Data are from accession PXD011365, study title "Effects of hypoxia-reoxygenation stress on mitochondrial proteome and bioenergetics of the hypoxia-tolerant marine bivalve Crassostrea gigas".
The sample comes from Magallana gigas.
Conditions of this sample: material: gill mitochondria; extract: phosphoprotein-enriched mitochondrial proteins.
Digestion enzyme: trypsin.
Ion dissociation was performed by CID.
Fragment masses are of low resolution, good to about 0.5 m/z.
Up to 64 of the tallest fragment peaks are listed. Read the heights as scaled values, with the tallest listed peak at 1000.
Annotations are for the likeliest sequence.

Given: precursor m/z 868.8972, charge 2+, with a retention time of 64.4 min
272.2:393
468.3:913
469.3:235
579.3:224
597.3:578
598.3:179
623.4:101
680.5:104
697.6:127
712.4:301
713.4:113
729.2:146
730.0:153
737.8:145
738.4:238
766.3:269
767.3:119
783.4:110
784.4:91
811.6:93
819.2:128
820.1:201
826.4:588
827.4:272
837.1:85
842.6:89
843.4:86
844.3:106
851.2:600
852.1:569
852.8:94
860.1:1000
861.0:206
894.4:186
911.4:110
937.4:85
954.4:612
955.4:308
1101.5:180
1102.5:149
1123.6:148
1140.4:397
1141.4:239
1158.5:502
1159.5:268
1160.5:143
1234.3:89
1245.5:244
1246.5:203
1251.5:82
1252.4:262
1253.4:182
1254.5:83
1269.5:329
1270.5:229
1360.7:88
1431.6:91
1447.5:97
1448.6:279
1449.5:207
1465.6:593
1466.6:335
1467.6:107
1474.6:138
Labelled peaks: 272.2 y2+; 468.3 y4+; 469.3 y4+ isotope; 579.3 b5+ or y5-H2O+; 597.3 y5+; 598.3 y5+ isotope; 623.4 y11++; 680.5 y12++; 712.4 y6+; 713.4 y6+ isotope; 737.8 y13++; 766.3 b7-NH3+; 767.3 b7-NH3+ isotope; 783.4 b7+; 826.4 y7+; 827.4 y7+ isotope; 860.1 precursor-H2O++; 894.4 b8-NH3+; 911.4 b8+; 937.4 y8-NH3+; 954.4 y8+; 955.4 y8+ isotope; 1101.5 y9+; 1102.5 y9+ isotope; 1140.4 b10+; 1141.4 b10+ isotope; 1158.5 y10+; 1159.5 y10+ isotope; 1245.5 y11+; 1246.5 y11+ isotope; 1251.5 b11-H2O+; 1252.4 b11-NH3+; 1253.4 b11-NH3+ isotope; 1269.5 b11+; 1270.5 b11+ isotope; 1447.5 b13-H2O+; 1448.6 b13-NH3+; 1449.5 b13-NH3+ isotope; 1465.6 b13+; 1466.6 b13+ isotope; 1474.6 y13+
Candidate: VYDNSGFQNDEPVPR (prob. 0.99)
Modified residues: none
Elemental formula: C75H109N21O27
Monoisotopic mass: 1735.7802 Da
Matched intensity: 76%
Backbone bonds with an ion: 11 of 14
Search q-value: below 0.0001
Protein match: Cadherin-23 (CGI_10020448, K1R965)
Measured neutral mass: 1735.780 Da
Stretches of unproven order: V1-Y2, P12-V13, P14-R15